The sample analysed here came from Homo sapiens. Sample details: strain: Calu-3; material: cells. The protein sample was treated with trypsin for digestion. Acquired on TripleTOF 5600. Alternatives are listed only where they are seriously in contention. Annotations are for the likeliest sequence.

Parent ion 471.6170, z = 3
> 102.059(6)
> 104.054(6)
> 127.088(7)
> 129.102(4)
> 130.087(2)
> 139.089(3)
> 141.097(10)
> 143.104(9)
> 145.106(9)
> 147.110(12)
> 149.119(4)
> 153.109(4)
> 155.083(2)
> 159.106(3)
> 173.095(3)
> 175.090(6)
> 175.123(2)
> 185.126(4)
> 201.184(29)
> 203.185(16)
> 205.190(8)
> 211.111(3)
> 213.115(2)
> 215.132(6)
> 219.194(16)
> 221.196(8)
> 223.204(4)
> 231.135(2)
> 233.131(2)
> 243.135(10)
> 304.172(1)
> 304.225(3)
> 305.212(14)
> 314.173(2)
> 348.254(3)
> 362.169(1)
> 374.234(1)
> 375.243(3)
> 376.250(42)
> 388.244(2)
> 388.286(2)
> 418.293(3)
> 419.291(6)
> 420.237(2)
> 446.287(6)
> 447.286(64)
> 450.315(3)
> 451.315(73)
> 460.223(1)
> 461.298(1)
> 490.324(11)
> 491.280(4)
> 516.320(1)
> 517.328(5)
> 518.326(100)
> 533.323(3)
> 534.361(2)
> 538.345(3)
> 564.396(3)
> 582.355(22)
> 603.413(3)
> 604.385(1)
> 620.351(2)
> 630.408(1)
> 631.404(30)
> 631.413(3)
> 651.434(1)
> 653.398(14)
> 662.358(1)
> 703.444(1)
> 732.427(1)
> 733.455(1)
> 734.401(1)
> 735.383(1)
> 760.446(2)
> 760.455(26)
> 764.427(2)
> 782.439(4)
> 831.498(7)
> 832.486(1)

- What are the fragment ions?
  y1 451.32, y2 582.36, y3 653.40, y4 782.44, b1 376.25, b2 447.29, b3 518.33, b4 631.40, b5 760.46, b6 831.50, y4-H2O 764.43, a1 348.25, a2 419.29, a3 490.32, a4 603.41, internal-LE 243.14, internal-ALE 314.17, immonium M 104.05, tag ion 305.21

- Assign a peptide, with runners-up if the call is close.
  [+304.2054]-AAALEAMK[+304.2054]
Est. probability: 99%
Close rivals: none close

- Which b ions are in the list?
  b1, b2, b3, b4, b5 and b6.

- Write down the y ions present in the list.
  y1, y2, y3 and y4.